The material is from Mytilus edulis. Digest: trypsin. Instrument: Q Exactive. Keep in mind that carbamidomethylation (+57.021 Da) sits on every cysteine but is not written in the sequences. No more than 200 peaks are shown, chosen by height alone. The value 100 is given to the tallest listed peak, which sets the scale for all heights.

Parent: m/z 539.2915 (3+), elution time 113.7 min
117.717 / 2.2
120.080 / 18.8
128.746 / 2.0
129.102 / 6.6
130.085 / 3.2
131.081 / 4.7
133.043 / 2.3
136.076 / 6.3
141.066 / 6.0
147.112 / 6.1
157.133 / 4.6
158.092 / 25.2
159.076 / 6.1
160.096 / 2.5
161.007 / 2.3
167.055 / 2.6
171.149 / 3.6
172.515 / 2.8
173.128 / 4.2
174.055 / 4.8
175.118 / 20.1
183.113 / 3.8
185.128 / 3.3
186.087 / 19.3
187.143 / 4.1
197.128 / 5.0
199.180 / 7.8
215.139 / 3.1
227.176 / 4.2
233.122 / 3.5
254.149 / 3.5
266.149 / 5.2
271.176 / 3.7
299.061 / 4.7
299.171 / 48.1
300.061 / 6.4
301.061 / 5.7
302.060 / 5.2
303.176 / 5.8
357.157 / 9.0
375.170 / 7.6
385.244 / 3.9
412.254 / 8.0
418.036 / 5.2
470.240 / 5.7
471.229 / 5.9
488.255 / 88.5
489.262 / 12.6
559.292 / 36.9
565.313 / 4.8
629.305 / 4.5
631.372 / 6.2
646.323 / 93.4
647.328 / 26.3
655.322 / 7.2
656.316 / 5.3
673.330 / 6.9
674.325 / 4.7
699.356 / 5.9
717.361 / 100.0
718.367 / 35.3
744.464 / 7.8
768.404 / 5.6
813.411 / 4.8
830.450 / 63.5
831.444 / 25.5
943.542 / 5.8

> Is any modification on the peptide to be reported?
No, there is none to report.

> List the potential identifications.
NALICTILASAGQQR (secure)

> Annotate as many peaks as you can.
- y1, 175.12
- y2, 303.18
- y4, 488.26
- y5, 559.29
- y6, 646.32
- y7, 717.36
- y8, 830.45
- b2, 186.09
- b3, 299.17
- b4, 412.25
- b6, 673.33
- y4-NH3, 471.23
- y6-NH3, 629.31
- y7-H2O, 699.36
- y8-NH3, 813.41
- b6-H2O, 655.32
- b7-H2O, 768.40
- a2, 158.09
- a3, 271.18
- int(AS-CO), 131.08
- int(AS-H2O), 141.07
- int(AL-CO), 157.13
- int(AS), 159.08
- int(AL), 185.13
- int(TI-CO), 187.14
- int(TI-H2O), 197.13
- int(LI-CO), 199.18
- int(TI), 215.14
- int(LI), 227.18
- int(ICT-H2O), 357.16
- int(ICT), 375.17
- int(ILAS), 385.24
- immonium C(cam), 133.04
- y4 13C, 489.26
- y6 13C, 647.33
- y7 13C, 718.37

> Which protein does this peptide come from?
COP9 signalosome complex subunit 4 (MEDL_24758, A0A8S3RWI4), residues 741 to 755.

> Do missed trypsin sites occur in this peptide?
Zero.

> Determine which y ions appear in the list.
y1, y2, y4, y5, y6, y7 and y8.